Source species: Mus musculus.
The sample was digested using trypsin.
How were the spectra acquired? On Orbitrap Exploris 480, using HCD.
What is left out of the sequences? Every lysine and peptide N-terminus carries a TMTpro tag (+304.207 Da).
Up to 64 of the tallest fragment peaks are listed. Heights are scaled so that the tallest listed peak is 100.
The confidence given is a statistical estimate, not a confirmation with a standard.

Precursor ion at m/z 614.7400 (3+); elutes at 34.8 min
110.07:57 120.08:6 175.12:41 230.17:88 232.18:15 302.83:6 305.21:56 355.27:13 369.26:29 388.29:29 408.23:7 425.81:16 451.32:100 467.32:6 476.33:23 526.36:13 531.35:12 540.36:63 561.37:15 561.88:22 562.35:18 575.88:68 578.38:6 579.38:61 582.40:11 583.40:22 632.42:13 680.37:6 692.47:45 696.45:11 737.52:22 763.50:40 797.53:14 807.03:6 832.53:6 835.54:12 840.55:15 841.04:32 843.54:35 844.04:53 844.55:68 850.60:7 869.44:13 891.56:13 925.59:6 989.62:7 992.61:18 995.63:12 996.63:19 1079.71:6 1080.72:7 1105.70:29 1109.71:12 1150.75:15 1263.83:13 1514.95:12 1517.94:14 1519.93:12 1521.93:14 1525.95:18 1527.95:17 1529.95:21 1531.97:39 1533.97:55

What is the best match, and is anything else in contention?
KLTQAIQK
Match confidence: 99%

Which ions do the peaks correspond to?
305.21: tag ion
369.26: b1++
425.81: b2++
451.32: y1
467.32: b3-H2O++
476.33: b3++
531.35: b4-H2O++
540.36: b4++
561.37: y2-H2O
562.35: y2-NH3
575.88: b5++
579.38: y2
632.42: b6++
692.47: y3
696.45: b7++
737.52: b1
763.50: y4
850.60: b2
891.56: y5
992.61: y6
1079.71: b4
1080.72: b4 M+1
1105.70: y7
1150.75: b5
1263.83: b6